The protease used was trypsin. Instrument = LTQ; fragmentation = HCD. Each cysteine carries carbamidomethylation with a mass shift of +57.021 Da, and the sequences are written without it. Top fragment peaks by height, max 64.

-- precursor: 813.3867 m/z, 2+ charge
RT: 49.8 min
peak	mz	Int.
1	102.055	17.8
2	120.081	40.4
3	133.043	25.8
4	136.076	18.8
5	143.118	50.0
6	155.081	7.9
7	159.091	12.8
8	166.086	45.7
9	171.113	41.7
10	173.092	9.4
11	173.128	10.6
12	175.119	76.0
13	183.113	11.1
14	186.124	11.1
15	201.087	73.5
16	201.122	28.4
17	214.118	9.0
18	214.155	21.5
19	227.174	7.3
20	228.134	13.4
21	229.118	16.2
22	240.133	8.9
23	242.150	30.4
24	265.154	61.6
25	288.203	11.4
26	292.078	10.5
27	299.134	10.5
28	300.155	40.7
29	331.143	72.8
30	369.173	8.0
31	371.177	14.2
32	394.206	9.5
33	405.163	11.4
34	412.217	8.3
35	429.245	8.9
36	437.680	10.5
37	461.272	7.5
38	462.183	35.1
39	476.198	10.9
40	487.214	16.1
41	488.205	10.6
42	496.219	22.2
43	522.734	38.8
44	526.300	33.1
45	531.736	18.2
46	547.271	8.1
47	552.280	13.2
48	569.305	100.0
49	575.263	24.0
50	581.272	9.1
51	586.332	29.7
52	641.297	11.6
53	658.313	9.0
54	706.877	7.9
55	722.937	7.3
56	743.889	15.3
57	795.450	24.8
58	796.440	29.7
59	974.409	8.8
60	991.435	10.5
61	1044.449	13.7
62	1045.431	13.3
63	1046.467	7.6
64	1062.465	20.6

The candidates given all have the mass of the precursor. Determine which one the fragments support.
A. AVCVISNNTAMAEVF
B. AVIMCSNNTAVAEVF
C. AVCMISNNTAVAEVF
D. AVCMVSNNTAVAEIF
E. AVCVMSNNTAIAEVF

Best fit: C
Counting the matched b and y ions gives 4 for A, 6 for B, 8 for C, 4 for D and 4 for E.

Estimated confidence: high
Explained peaks: 102.055 [immonium E] | 120.081 [immonium F] | 133.043 [immonium C(cam)] | 143.118 [a2] | 166.086 [y1] | 171.113 [b2] | 242.150 [int AVA] | 265.154 [y2] | 300.155 [int VAE] | 331.143 [b3] | 405.163 [int CMI] | 462.183 [b4] | 547.271 [a5] | 575.263 [b5] | 974.409 [b9-17] | 991.435 [b9] | 1044.449 [b10-18] | 1062.465 [b10]